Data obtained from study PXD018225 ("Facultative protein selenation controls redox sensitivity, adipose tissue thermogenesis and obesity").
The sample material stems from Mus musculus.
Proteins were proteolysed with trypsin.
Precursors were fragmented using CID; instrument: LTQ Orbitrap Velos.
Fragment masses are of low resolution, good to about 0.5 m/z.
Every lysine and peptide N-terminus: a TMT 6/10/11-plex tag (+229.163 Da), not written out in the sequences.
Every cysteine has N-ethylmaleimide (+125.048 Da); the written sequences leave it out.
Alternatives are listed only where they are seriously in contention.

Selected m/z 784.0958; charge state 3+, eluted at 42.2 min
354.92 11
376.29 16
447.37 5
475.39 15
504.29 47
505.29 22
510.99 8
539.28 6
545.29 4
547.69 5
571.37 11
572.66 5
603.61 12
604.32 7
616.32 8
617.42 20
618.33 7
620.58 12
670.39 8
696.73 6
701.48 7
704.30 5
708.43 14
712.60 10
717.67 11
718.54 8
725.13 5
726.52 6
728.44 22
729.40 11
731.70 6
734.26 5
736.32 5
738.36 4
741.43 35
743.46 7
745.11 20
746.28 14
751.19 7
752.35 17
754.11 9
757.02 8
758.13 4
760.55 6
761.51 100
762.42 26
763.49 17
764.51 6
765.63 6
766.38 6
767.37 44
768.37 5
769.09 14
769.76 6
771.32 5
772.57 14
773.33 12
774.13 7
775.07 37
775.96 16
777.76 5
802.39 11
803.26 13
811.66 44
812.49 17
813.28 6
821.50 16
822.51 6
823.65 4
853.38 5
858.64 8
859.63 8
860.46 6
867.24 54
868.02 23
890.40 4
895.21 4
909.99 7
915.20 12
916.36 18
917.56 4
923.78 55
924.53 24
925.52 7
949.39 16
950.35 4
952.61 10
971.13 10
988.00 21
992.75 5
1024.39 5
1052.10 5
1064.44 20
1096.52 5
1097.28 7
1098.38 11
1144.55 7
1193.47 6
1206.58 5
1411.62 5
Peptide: EIVHIQAGQ(deam)CGNQIGAK (low, 50%) / EIVHLQAGQ(deam)CGNQIGAK (low, 50%)
Mass alone cannot separate the I and L versions.
Peaks accounted for, assuming the first: 376.29 is y1 | 447.37 is y2 | 504.29 is y3 | 617.42 is y4 | 859.63 is y6 | 916.36 is y7 | 1144.55 is y8 | 701.48 is y11++ | 890.40 is y14++ | 571.37 is b3 | 708.43 is b4 | 354.92 is b4++ | 821.50 is b5 | 949.39 is b6 | 475.39 is b6++ | 539.28 is b8++ | 1206.58 is b9 | 803.26 is b12++ | 867.24 is b13++ | 923.78 is b14++ | 952.61 is b15++ | 988.00 is b16++ | 728.44 is y5-NH3 | 618.33 is y4 13C | 729.40 is y5-NH3 13C | 822.51 is b5 13C | 917.56 is y7 13C | 950.35 is b6 13C